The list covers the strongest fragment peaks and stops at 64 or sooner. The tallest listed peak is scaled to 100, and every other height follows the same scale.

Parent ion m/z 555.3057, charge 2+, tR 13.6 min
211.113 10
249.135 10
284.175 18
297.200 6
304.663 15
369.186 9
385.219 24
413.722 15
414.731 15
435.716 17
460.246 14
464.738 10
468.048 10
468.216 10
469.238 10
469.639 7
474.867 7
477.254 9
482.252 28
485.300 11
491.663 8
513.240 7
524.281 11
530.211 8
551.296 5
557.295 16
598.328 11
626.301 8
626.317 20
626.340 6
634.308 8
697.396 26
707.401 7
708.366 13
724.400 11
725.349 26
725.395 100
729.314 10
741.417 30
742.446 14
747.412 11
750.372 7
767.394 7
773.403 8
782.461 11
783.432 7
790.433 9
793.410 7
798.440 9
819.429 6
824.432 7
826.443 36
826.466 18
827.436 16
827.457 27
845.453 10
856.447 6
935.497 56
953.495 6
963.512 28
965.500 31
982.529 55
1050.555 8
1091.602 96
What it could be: {"RPDGSLVTHK": 0.99}
Mods: none | Molecular formula: C47H80N16O15 | Monoisotopic mass: 1108.5989 Da | Explained intensity: 44% | Bond coverage: 8 of 9 | Neutral mass: 1108.597 Da | Stretches of unproven order: G4-S5
Peak identities: 284.175 = y2, 304.663 = b6-H2O^2, 369.186 = b3, 385.219 = y3, 413.722 = b8^2, 477.254 = y9^2, 482.252 = b9^2, 513.240 = b5, 598.328 = a6, 626.317 = b6, 697.396 = a7, 708.366 = b7-NH3, 724.400 = y7-NH3, 725.395 = b7, 741.417 = y7, 798.440 = a8, 826.443 = b8, 856.447 = y8, 935.497 = y9-H2O, 953.495 = y9, 963.512 = b9

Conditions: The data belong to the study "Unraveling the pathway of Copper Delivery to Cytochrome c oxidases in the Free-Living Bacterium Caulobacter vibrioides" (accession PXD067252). organism=Caulobacter vibrioides NA1000. Sample details: strain: NA1000; material: whole cells. Proteins were cut into peptides with trypsin. Acquisition instrument: timsTOF Pro.